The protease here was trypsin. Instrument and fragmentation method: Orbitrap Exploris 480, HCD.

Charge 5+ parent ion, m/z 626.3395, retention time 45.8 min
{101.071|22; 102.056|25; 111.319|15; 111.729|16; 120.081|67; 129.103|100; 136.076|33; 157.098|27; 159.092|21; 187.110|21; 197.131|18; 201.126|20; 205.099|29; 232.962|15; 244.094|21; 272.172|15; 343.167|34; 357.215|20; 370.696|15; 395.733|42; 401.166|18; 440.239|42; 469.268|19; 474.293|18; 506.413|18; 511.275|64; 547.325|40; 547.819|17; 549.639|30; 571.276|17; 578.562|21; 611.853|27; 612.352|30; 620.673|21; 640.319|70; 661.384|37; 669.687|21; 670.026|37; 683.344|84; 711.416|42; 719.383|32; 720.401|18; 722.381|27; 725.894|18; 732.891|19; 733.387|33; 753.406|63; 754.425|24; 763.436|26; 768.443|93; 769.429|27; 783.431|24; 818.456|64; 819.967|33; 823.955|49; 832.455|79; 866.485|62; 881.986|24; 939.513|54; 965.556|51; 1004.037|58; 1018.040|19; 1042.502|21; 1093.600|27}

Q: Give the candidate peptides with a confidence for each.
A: KKYNGQVFGVEDVQDVVEKVLIEAGHAR
Estimated confidence: high
Could also be: none found

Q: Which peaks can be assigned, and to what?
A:
440.24 y4
511.28 y5
640.32 y6
753.41 y7
866.49 y8
965.56 y9
547.33 y10^2
611.85 y11^2
661.38 y12^2
768.44 y14^2
832.46 y15^2
881.99 y16^2
939.51 y17^2
1004.04 y18^2
669.69 y18^3
129.10 b2^2
719.38 b6
818.46 b7
683.34 b12^2
732.89 b13^2
823.96 y15-NH3^2
157.10 int(GV)
205.10 int(FG)
244.09 int(QD)
357.22 int(VEK)
401.17 int(GVED)
101.07 imm. Q
102.06 imm. E
120.08 imm. F
136.08 imm. Y
612.35 y11^2 M+1
670.03 y18^3 M+1
733.39 b13^2 M+1

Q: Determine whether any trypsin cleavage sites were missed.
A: Yes; the enzyme missed 3, after K1, K2 and K19.

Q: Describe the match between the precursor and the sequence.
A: With a calculated m/z of 626.3365, the error comes to +4.8 ppm.

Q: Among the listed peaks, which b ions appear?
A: b2, b6, b7, b12 and b13.

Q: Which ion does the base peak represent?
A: That peak, m/z 129.103, is b2^2: the first 2 residues (KK), charge 2+.